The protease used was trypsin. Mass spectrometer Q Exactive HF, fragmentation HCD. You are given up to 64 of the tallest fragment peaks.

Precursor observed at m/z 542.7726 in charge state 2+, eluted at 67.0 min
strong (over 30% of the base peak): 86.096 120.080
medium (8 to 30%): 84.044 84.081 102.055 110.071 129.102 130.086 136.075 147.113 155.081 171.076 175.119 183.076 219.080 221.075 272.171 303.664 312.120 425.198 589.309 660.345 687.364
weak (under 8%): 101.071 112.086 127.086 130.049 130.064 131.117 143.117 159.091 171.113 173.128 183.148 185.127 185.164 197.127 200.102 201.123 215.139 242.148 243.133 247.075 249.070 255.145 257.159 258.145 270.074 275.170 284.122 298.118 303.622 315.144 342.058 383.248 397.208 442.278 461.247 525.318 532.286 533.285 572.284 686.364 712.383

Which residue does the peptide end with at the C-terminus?
Residue: lysine (K).

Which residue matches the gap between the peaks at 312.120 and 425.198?
The residue mass of leucine or isoleucine (L/I) is 113.084, which matches the gap of 113.078.

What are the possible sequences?
(pyro)-QAELAQWQK - 0.99

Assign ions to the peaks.
147.11 y(1), 275.17 y(2), 461.25 y(3), 589.31 y(4), 660.35 y(5), 183.08 b(2), 312.12 b(3), 425.20 b(4), 129.10 y(1)-H2O, 130.09 y(1)-NH3, 257.16 y(2)-H2O, 258.15 y(2)-NH3, 572.28 y(4)-NH3, 84.04 a(1), 155.08 a(2), 284.12 a(3), 397.21 a(4), 84.08 imm K-NH3, 86.10 imm L/I, 101.07 imm Q, 102.06 imm E, 159.09 imm W

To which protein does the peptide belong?
Cytochrome c oxidase assembly factor 3 homolog, mitochondrial (COA3, Q9Y2R0, Homo sapiens), residues 40 to 48.